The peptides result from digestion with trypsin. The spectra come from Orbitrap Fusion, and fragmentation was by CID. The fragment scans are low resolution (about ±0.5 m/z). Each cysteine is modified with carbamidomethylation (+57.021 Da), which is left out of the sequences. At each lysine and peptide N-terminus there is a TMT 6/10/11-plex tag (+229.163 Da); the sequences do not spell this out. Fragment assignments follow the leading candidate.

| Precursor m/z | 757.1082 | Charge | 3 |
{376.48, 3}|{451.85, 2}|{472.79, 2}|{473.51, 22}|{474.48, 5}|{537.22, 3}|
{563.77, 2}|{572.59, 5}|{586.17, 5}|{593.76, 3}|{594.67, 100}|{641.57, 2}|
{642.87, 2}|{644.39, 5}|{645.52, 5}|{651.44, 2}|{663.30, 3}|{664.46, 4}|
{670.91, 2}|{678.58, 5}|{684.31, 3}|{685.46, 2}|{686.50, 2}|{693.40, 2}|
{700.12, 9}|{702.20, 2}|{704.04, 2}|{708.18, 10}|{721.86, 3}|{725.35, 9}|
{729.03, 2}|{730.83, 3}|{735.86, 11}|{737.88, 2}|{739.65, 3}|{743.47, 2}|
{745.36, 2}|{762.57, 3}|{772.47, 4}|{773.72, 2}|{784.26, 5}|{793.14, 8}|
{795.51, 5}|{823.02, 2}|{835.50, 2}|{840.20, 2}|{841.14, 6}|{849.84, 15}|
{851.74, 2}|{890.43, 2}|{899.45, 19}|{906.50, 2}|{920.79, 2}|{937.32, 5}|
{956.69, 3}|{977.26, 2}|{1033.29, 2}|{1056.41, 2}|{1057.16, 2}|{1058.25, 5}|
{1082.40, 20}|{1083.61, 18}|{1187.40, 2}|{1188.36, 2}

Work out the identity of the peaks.
376.48 y1 | 473.51 y2 | 474.48 y2 isotope | 572.59 y3 | 594.67 b7++ | 700.12 b9++ | 772.47 y5 | 793.14 b11++ | 849.84 b12++ | 899.45 b13++

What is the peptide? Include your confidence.
* AENKGNDPNVSLVPK [99%]

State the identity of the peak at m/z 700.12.
Identity of m/z 700.12: b9++ - the first 9 residues (AENKGNDPN), charge 2+.